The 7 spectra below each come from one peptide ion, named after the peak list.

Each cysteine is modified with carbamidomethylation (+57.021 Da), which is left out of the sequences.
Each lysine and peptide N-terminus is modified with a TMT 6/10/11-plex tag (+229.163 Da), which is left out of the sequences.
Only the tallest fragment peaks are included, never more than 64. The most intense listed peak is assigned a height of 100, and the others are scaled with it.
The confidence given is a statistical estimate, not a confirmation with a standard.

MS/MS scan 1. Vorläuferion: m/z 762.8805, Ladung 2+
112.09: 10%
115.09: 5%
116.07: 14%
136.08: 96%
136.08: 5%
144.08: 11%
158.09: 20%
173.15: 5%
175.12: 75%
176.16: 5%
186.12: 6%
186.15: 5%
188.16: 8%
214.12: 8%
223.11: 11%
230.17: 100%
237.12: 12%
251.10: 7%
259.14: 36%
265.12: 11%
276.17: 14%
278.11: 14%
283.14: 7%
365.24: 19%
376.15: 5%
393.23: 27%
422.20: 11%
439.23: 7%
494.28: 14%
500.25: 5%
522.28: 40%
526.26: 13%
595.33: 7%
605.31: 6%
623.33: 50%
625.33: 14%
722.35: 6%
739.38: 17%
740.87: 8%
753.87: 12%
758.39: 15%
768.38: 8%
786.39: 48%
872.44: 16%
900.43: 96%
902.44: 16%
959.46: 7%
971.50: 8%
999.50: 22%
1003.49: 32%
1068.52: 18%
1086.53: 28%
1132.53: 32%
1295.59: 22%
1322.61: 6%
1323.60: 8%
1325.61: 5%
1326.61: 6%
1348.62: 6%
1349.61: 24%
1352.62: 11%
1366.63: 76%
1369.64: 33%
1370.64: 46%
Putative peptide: YETYNVSYTR 0.99
Monoisotopic mass: 1523.7459 Da; Matched intensity: 75%; Taxon: Drosophila melanogaster
Peak identities:
112.09: 10% (imm R-NH3)
115.09: 5% (none)
116.07: 14% (none)
136.08: 96% (imm Y)
136.08: 5% (none)
144.08: 11% (none)
158.09: 20% (y1-NH3)
173.15: 5% (none)
175.12: 75% (y1)
176.16: 5% (none)
186.12: 6% (internal NV-CO)
186.15: 5% (none)
188.16: 8% (none)
214.12: 8% (internal NV)
223.11: 11% (internal SY-CO)
230.17: 100% (intact tag)
237.12: 12% (internal TY-CO)
251.10: 7% (internal SY)
259.14: 36% (y2-NH3)
265.12: 11% (internal TY)
276.17: 14% (y2)
278.11: 14% (internal YN)
283.14: 7% (none)
365.24: 19% (a1)
376.15: 5% (none)
393.23: 27% (b1)
422.20: 11% (y3-NH3)
439.23: 7% (y3)
494.28: 14% (a2)
500.25: 5% (none)
522.28: 40% (b2)
526.26: 13% (y4)
595.33: 7% (a3)
605.31: 6% (b3-H2O)
623.33: 50% (b3)
625.33: 14% (y5)
722.35: 6% (y6-NH3)
739.38: 17% (y6)
740.87: 8% (none)
753.87: 12% (precursor-H2O++)
758.39: 15% (a4)
768.38: 8% (b4-H2O)
786.39: 48% (b4)
872.44: 16% (a5)
900.43: 96% (b5)
902.44: 16% (y7)
959.46: 7% (none)
971.50: 8% (a6)
999.50: 22% (b6)
1003.49: 32% (y8)
1068.52: 18% (b7-H2O)
1086.53: 28% (b7)
1132.53: 32% (y9)
1295.59: 22% (none)
1322.61: 6% (none)
1323.60: 8% (none)
1325.61: 5% (none)
1326.61: 6% (none)
1348.62: 6% (none)
1349.61: 24% (none)
1352.62: 11% (none)
1366.63: 76% (none)
1369.64: 33% (none)
1370.64: 46% (none)

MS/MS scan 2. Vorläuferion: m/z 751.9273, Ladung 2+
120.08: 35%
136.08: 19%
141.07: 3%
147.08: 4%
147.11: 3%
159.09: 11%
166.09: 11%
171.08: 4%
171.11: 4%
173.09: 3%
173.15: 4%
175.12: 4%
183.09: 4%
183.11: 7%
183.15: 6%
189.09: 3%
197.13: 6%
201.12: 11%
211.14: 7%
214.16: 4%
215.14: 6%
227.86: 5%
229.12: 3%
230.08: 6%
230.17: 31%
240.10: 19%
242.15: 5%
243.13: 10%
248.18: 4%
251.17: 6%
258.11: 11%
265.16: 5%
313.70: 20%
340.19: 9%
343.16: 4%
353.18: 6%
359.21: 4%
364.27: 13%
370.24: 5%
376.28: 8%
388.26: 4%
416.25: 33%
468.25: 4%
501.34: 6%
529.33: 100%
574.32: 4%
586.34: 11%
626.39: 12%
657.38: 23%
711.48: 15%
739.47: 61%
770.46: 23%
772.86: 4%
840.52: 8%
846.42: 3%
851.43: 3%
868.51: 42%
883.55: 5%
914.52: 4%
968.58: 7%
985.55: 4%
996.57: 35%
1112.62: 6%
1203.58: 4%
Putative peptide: WLPIEQLEVF 0.99
Monoisotopic mass: 1501.8384 Da; Matched intensity: 68%; Taxon: Drosophila melanogaster
Peak identities:
120.08: 35% (imm F)
136.08: 19% (none)
141.07: 3% (none)
147.08: 4% (none)
147.11: 3% (none)
159.09: 11% (imm W)
166.09: 11% (y1)
171.08: 4% (none)
171.11: 4% (none)
173.09: 3% (none)
173.15: 4% (none)
175.12: 4% (none)
183.09: 4% (none)
183.11: 7% (none)
183.15: 6% (internal LP-CO)
189.09: 3% (none)
197.13: 6% (none)
201.12: 11% (internal EV-CO)
211.14: 7% (internal LP)
214.16: 4% (internal QL-CO)
215.14: 6% (internal IE-CO)
227.86: 5% (none)
229.12: 3% (internal EV)
230.08: 6% (none)
230.17: 31% (intact tag)
240.10: 19% (internal EQ-H2O)
242.15: 5% (internal QL)
243.13: 10% (internal IE)
248.18: 4% (none)
251.17: 6% (none)
258.11: 11% (internal EQ)
265.16: 5% (y2)
313.70: 20% (none)
340.19: 9% (internal PIE)
343.16: 4% (none)
353.18: 6% (none)
359.21: 4% (none)
364.27: 13% (none)
370.24: 5% (none)
376.28: 8% (none)
388.26: 4% (a1)
416.25: 33% (b1)
468.25: 4% (internal PIEQ)
501.34: 6% (a2)
529.33: 100% (b2)
574.32: 4% (none)
586.34: 11% (none)
626.39: 12% (b3)
657.38: 23% (none)
711.48: 15% (a4)
739.47: 61% (b4)
770.46: 23% (none)
772.86: 4% (none)
840.52: 8% (a5)
846.42: 3% (none)
851.43: 3% (none)
868.51: 42% (b5)
883.55: 5% (none)
914.52: 4% (none)
968.58: 7% (a6)
985.55: 4% (none)
996.57: 35% (b6)
1112.62: 6% (none)
1203.58: 4% (none)

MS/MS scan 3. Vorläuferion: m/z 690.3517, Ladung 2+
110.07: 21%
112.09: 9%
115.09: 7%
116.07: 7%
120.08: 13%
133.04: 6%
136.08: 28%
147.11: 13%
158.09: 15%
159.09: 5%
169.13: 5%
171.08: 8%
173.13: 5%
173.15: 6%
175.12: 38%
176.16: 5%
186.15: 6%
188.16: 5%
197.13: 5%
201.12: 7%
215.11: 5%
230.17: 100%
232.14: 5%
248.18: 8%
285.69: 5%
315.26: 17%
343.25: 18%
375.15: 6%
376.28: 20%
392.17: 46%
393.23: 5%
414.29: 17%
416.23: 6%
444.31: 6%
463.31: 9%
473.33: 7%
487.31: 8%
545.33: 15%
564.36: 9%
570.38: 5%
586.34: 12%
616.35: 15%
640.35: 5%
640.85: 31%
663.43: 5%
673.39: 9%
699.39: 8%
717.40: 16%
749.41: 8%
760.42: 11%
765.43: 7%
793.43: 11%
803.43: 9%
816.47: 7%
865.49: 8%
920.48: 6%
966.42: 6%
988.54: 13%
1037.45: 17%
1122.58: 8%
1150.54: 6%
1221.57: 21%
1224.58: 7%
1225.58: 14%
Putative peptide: IAMQSLDCGR 0.99
Monoisotopic mass: 1378.6900 Da; Matched intensity: 45%
Peak identities:
110.07: 21% (none)
112.09: 9% (imm R-NH3)
115.09: 7% (none)
116.07: 7% (none)
120.08: 13% (none)
133.04: 6% (imm C(cam))
136.08: 28% (none)
147.11: 13% (none)
158.09: 15% (y1-NH3)
159.09: 5% (none)
169.13: 5% (none)
171.08: 8% (none)
173.13: 5% (none)
173.15: 6% (none)
175.12: 38% (y1)
176.16: 5% (none)
186.15: 6% (none)
188.16: 5% (none)
197.13: 5% (none)
201.12: 7% (none)
215.11: 5% (y2-NH3)
230.17: 100% (intact tag)
232.14: 5% (y2)
248.18: 8% (none)
285.69: 5% (none)
315.26: 17% (a1)
343.25: 18% (b1)
375.15: 6% (y3-NH3)
376.28: 20% (none)
392.17: 46% (y3)
393.23: 5% (none)
414.29: 17% (b2)
416.23: 6% (none)
444.31: 6% (none)
463.31: 9% (none)
473.33: 7% (none)
487.31: 8% (none)
545.33: 15% (b3)
564.36: 9% (none)
570.38: 5% (none)
586.34: 12% (none)
616.35: 15% (none)
640.35: 5% (none)
640.85: 31% (none)
663.43: 5% (none)
673.39: 9% (b4)
699.39: 8% (none)
717.40: 16% (none)
749.41: 8% (none)
760.42: 11% (b5)
765.43: 7% (none)
793.43: 11% (none)
803.43: 9% (none)
816.47: 7% (none)
865.49: 8% (none)
920.48: 6% (none)
966.42: 6% (y8)
988.54: 13% (b7)
1037.45: 17% (y9)
1122.58: 8% (none)
1150.54: 6% (none)
1221.57: 21% (none)
1224.58: 7% (none)
1225.58: 14% (none)

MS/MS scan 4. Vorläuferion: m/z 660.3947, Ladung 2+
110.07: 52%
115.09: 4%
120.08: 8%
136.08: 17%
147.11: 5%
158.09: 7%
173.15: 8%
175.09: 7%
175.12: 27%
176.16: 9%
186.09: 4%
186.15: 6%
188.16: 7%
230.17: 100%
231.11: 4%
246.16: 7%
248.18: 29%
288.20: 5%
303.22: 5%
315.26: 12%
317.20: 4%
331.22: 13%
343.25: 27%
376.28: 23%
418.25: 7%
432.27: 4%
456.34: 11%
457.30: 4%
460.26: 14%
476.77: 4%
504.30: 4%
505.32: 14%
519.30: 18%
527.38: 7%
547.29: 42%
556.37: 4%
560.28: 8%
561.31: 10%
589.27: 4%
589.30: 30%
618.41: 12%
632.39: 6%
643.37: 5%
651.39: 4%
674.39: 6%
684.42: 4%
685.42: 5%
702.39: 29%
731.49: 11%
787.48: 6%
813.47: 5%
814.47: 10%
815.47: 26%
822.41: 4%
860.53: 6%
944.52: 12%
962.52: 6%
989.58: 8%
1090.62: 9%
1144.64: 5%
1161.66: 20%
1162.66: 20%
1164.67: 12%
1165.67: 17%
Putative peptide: TEELLEK 0.99
Monoisotopic mass: 1318.7750 Da; Matched intensity: 41%
Peak identities:
110.07: 52% (none)
115.09: 4% (none)
120.08: 8% (none)
136.08: 17% (none)
147.11: 5% (none)
158.09: 7% (none)
173.15: 8% (none)
175.09: 7% (none)
175.12: 27% (none)
176.16: 9% (none)
186.09: 4% (none)
186.15: 6% (none)
188.16: 7% (none)
230.17: 100% (intact tag)
231.11: 4% (none)
246.16: 7% (none)
248.18: 29% (none)
288.20: 5% (none)
303.22: 5% (a1)
315.26: 12% (none)
317.20: 4% (none)
331.22: 13% (b1)
343.25: 27% (none)
376.28: 23% (y1)
418.25: 7% (none)
432.27: 4% (a2)
456.34: 11% (none)
457.30: 4% (none)
460.26: 14% (b2)
476.77: 4% (none)
504.30: 4% (none)
505.32: 14% (y2)
519.30: 18% (none)
527.38: 7% (none)
547.29: 42% (none)
556.37: 4% (none)
560.28: 8% (none)
561.31: 10% (a3)
589.27: 4% (none)
589.30: 30% (b3)
618.41: 12% (y3)
632.39: 6% (none)
643.37: 5% (none)
651.39: 4% (precursor-H2O++)
674.39: 6% (a4)
684.42: 4% (none)
685.42: 5% (none)
702.39: 29% (b4)
731.49: 11% (y4)
787.48: 6% (a5)
813.47: 5% (none)
814.47: 10% (none)
815.47: 26% (b5)
822.41: 4% (none)
860.53: 6% (y5)
944.52: 12% (b6)
962.52: 6% (none)
989.58: 8% (y6)
1090.62: 9% (none)
1144.64: 5% (none)
1161.66: 20% (none)
1162.66: 20% (none)
1164.67: 12% (none)
1165.67: 17% (none)

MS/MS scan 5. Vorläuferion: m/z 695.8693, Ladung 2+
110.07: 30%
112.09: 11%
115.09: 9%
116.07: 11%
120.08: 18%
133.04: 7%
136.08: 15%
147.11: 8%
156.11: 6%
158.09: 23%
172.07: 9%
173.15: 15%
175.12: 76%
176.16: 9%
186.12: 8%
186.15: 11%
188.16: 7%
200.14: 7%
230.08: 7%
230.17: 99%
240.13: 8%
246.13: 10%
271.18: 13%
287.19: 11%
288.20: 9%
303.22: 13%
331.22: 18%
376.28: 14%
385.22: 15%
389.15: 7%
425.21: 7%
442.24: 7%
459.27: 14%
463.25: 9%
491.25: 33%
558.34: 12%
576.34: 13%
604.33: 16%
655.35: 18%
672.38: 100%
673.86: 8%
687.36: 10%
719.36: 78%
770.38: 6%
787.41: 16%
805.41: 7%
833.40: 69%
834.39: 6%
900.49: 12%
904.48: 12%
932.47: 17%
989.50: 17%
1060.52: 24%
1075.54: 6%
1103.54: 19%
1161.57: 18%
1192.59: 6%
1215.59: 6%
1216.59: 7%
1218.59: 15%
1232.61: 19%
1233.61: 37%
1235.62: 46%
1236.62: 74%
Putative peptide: TCIDNVGNLR 0.99
Monoisotopic mass: 1389.7237 Da; Matched intensity: 65%; Taxon: Drosophila melanogaster
Peak identities:
110.07: 30% (none)
112.09: 11% (imm R-NH3)
115.09: 9% (none)
116.07: 11% (none)
120.08: 18% (none)
133.04: 7% (imm C(cam))
136.08: 15% (none)
147.11: 8% (none)
156.11: 6% (none)
158.09: 23% (y1-NH3)
172.07: 9% (internal GN)
173.15: 15% (none)
175.12: 76% (y1)
176.16: 9% (none)
186.12: 8% (none)
186.15: 11% (none)
188.16: 7% (none)
200.14: 7% (none)
230.08: 7% (internal DN)
230.17: 99% (intact tag)
240.13: 8% (none)
246.13: 10% (none)
271.18: 13% (y2-NH3)
287.19: 11% (none)
288.20: 9% (y2)
303.22: 13% (a1)
331.22: 18% (b1)
376.28: 14% (none)
385.22: 15% (y3-NH3)
389.15: 7% (internal CID)
425.21: 7% (none)
442.24: 7% (y4-NH3)
459.27: 14% (y4)
463.25: 9% (a2)
491.25: 33% (b2)
558.34: 12% (y5)
576.34: 13% (a3)
604.33: 16% (b3)
655.35: 18% (y6-NH3)
672.38: 100% (y6)
673.86: 8% (none)
687.36: 10% (precursor-NH3++)
719.36: 78% (b4)
770.38: 6% (y7-NH3)
787.41: 16% (y7)
805.41: 7% (a5)
833.40: 69% (b5)
834.39: 6% (none)
900.49: 12% (y8)
904.48: 12% (a6)
932.47: 17% (b6)
989.50: 17% (b7)
1060.52: 24% (y9)
1075.54: 6% (a8)
1103.54: 19% (b8)
1161.57: 18% (none)
1192.59: 6% (none)
1215.59: 6% (none)
1216.59: 7% (none)
1218.59: 15% (none)
1232.61: 19% (none)
1233.61: 37% (none)
1235.62: 46% (none)
1236.62: 74% (none)

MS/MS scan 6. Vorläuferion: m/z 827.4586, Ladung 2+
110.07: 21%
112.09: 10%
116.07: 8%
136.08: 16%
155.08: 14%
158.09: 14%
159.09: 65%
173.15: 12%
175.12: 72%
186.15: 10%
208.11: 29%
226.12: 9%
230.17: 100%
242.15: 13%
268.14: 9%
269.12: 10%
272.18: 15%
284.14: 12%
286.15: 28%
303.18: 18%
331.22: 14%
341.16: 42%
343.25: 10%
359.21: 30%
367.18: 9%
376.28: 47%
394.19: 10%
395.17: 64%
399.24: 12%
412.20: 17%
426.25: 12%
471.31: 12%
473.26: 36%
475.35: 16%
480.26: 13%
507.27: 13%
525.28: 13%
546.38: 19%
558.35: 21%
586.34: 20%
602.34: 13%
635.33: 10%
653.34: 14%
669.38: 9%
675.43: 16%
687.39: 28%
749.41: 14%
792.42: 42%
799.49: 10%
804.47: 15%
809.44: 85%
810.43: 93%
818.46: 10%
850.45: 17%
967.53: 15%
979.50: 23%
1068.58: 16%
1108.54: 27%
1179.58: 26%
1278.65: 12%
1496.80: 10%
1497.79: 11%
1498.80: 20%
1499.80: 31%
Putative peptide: ENLTYEEAVK 0.99
Monoisotopic mass: 1652.9027 Da; Matched intensity: 36%; Taxon: Drosophila melanogaster
Peak identities:
110.07: 21% (none)
112.09: 10% (none)
116.07: 8% (none)
136.08: 16% (imm Y)
155.08: 14% (none)
158.09: 14% (none)
159.09: 65% (none)
173.15: 12% (none)
175.12: 72% (none)
186.15: 10% (none)
208.11: 29% (none)
226.12: 9% (none)
230.17: 100% (intact tag)
242.15: 13% (none)
268.14: 9% (none)
269.12: 10% (none)
272.18: 15% (none)
284.14: 12% (none)
286.15: 28% (none)
303.18: 18% (none)
331.22: 14% (a1)
341.16: 42% (none)
343.25: 10% (none)
359.21: 30% (b1)
367.18: 9% (none)
376.28: 47% (y1)
394.19: 10% (none)
395.17: 64% (none)
399.24: 12% (none)
412.20: 17% (none)
426.25: 12% (none)
471.31: 12% (none)
473.26: 36% (b2)
475.35: 16% (y2)
480.26: 13% (none)
507.27: 13% (none)
525.28: 13% (none)
546.38: 19% (y3)
558.35: 21% (a3)
586.34: 20% (b3)
602.34: 13% (none)
635.33: 10% (none)
653.34: 14% (none)
669.38: 9% (b4-H2O)
675.43: 16% (y4)
687.39: 28% (b4)
749.41: 14% (none)
792.42: 42% (none)
799.49: 10% (none)
804.47: 15% (y5)
809.44: 85% (none)
810.43: 93% (none)
818.46: 10% (precursor-H2O++)
850.45: 17% (b5)
967.53: 15% (y6)
979.50: 23% (b6)
1068.58: 16% (y7)
1108.54: 27% (b7)
1179.58: 26% (b8)
1278.65: 12% (b9)
1496.80: 10% (none)
1497.79: 11% (none)
1498.80: 20% (none)
1499.80: 31% (none)

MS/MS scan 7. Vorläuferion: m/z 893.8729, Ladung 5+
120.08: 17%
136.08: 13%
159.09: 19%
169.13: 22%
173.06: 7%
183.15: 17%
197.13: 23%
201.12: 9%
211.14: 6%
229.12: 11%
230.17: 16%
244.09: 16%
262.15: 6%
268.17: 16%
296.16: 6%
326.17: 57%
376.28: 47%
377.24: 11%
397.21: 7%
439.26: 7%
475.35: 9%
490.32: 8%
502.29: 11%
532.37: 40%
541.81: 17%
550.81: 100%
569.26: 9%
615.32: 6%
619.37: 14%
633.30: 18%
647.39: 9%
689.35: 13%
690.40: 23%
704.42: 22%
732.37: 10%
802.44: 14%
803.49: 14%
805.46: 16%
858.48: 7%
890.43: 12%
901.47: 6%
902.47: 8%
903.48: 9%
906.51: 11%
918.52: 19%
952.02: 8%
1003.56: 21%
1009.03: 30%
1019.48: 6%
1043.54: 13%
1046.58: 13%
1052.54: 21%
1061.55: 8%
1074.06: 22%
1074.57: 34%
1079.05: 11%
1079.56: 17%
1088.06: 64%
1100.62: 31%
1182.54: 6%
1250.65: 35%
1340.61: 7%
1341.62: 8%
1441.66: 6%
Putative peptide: FIEAIDQIESALRGEDSAPIDLLDGAEPVAPPTTGDGVK 0.99
Monoisotopic mass: 4464.3318 Da; Matched intensity: 79%; Taxon: Drosophila melanogaster
Peak identities:
120.08: 17% (imm F)
136.08: 13% (none)
159.09: 19% (none)
169.13: 22% (internal PV-CO)
173.06: 7% (internal DG)
183.15: 17% (internal PI-CO)
197.13: 23% (internal PV)
201.12: 9% (internal ID-CO)
211.14: 6% (internal PI)
229.12: 11% (internal ID)
230.17: 16% (intact tag)
244.09: 16% (internal DQ)
262.15: 6% (none)
268.17: 16% (internal PVA)
296.16: 6% (internal PPT)
326.17: 57% (internal PID)
376.28: 47% (y1)
377.24: 11% (b1)
397.21: 7% (internal APID)
439.26: 7% (internal PIDL)
475.35: 9% (y2)
490.32: 8% (b2)
502.29: 11% (y8++)
532.37: 40% (y3)
541.81: 17% (y9-H2O++)
550.81: 100% (y9++)
569.26: 9% (internal PPTTGD)
615.32: 6% (none)
619.37: 14% (b3)
633.30: 18% (none)
647.39: 9% (y4)
689.35: 13% (none)
690.40: 23% (b4)
704.42: 22% (y5)
732.37: 10% (none)
802.44: 14% (none)
803.49: 14% (b5)
805.46: 16% (y6)
858.48: 7% (b13++)
890.43: 12% (none)
901.47: 6% (none)
902.47: 8% (none)
903.48: 9% (none)
906.51: 11% (y7)
918.52: 19% (b6)
952.02: 8% (none)
1003.56: 21% (y8)
1009.03: 30% (b16++)
1019.48: 6% (none)
1043.54: 13% (b17-H2O++)
1046.58: 13% (b7)
1052.54: 21% (b17++)
1061.55: 8% (none)
1074.06: 22% (none)
1074.57: 34% (none)
1079.05: 11% (b18-H2O++)
1079.56: 17% (b18-H2O++ isotope)
1088.06: 64% (b18++)
1100.62: 31% (y9)
1182.54: 6% (none)
1250.65: 35% (b21++)
1340.61: 7% (none)
1341.62: 8% (none)
1441.66: 6% (none)

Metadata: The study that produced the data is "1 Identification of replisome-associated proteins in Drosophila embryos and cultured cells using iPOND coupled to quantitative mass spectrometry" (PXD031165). The sample is from Drosophila melanogaster. The proteins had been digested by trypsin. Frag. method: HCD.